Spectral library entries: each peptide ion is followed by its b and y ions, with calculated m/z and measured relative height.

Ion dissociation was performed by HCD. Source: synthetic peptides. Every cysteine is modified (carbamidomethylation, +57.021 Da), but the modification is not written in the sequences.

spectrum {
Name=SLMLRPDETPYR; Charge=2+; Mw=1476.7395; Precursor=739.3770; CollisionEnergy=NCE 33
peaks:
• 877.405 / 999 [y(7)+]
• 813.429 / 916 [b(7)+]
• 665.325 / 893 [y(5)+]
• 175.119 / 689 [y(1)+]
• 536.283 / 553 [y(4)+]
• 942.471 / 475 [b(8)+]
• 201.123 / 380 [b(2)+]
• 601.349 / 337 [b(5)+]
• 1043.519 / 335 [b(9)+]
• 332.164 / 287 [b(3)+]
• 1303.635 / 227 [b(11)+]
• 435.235 / 179 [y(3)+]
• 439.206 / 73 [y(7)++]
• 573.799 / 70 [y(9)++]
• 639.319 / 57 [y(10)++]
• 445.248 / 54 [b(4)+]
• 517.257 / 44 [y(8)++]
• 780.352 / 43 [y(6)+]
• 570.790 / 32 [b(10)++]
}

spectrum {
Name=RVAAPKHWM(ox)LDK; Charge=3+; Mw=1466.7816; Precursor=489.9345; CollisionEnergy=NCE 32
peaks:
• 147.113 / 999 [y(1)+]
• 623.399 / 718 [b(6)+]
• 398.251 / 711 [b(4)+]
• 423.202 / 522 [y(6)++]
• 708.339 / 390 [y(5)+]
• 661.345 / 374 [b(11)++]
• 845.397 / 314 [y(6)+]
• 380.732 / 301 [b(7)++]
• 375.224 / 300 [y(3)+]
• 262.140 / 289 [y(2)+]
• 473.772 / 199 [b(8)++]
• 312.203 / 175 [b(6)++]
}

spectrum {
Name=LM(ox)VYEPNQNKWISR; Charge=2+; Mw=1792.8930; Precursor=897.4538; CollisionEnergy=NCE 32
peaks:
• 1142.607 / 999 [y(9)+]
• 261.127 / 501 [b(2)+]
• 360.195 / 273 [b(3)+]
• 1434.712 / 216 [y(11)+]
• 1271.649 / 214 [y(10)+]
• 571.807 / 192 [y(9)++]
• 1533.781 / 126 [y(12)+]
• 561.314 / 116 [y(4)+]
• 375.235 / 67 [y(3)+]
• 717.860 / 63 [y(11)++]
• 767.394 / 60 [y(12)++]
• 803.452 / 57 [y(6)+]
• 175.119 / 51 [y(1)+]
• 689.409 / 50 [y(5)+]
• 931.511 / 44 [y(7)+]
• 1045.554 / 43 [y(8)+]
• 523.258 / 43 [b(4)+]
• 636.328 / 34 [y(10)++]
• 652.301 / 30 [b(5)+]
• 840.912 / 12 [y(13)++]
}

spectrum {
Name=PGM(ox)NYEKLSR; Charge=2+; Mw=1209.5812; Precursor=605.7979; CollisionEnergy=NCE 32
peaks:
• 557.271 / 999 [y(9)++]
• 632.373 / 805 [y(5)+]
• 909.479 / 757 [y(7)+]
• 795.436 / 678 [y(6)+]
• 175.119 / 619 [y(1)+]
• 528.761 / 570 [y(8)++]
• 155.081 / 474 [b(2)+]
• 375.235 / 458 [y(3)+]
• 262.151 / 438 [y(2)+]
• 503.330 / 423 [y(4)+]
• 1113.536 / 330 [y(9)+]
• 302.117 / 279 [b(3)+]
• 416.160 / 142 [b(4)+]
• 1056.514 / 135 [y(8)+]
}

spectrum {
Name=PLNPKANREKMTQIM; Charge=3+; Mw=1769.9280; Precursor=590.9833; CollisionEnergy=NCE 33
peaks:
• 754.904 / 999 [b(13)++]
• 211.144 / 532 [b(2)+]
• 325.187 / 506 [b(3)+]
• 150.058 / 484 [y(1)+]
• 723.881 / 400 [y(12)++]
• 780.903 / 282 [y(13)++]
• 263.142 / 277 [y(2)+]
• 811.446 / 224 [b(14)++]
• 837.445 / 172 [y(14)++]
• 690.874 / 85 [b(12)++]
• 574.830 / 78 [b(10)++]
}